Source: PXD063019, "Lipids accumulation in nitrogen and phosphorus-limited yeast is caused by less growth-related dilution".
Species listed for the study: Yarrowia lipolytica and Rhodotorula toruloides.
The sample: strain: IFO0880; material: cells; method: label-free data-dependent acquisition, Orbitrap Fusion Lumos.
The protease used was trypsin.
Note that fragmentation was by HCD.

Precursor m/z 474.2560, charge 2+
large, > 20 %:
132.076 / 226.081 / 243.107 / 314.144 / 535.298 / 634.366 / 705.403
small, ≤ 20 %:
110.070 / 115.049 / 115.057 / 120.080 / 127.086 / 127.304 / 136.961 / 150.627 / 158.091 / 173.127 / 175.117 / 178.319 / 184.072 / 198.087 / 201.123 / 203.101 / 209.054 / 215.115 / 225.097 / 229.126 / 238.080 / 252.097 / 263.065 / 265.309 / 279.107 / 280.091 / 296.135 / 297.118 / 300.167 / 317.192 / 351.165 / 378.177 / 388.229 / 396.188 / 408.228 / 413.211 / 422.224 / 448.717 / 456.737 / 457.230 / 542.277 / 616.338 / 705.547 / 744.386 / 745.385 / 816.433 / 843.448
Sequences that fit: {"NQAVFAAAR": "secure"}
Molecular formula: C41H66N14O12
Theoretical neutral mass: 946.4985 Da
Error: -1.1 ppm
Intensity explained: 73%
Measured neutral mass: 946.497 Da
Residues the ladder does not order: N1-Q2
Peaks accounted for: 175.117 y1 | 317.192 y3 | 388.229 y4 | 535.298 y5 | 634.366 y6 | 705.403 y7 | 243.107 b2 | 314.144 b3 | 413.211 b4 | 158.091 y1-NH3 | 229.126 y2-NH3 | 300.167 y3-NH3 | 816.433 y8-NH3 | 225.097 b2-H2O | 226.081 b2-NH3 | 296.135 b3-H2O | 297.118 b3-NH3 | 396.188 b4-NH3 | 542.277 b5-H2O | 215.115 a2 | 120.080 Imm-F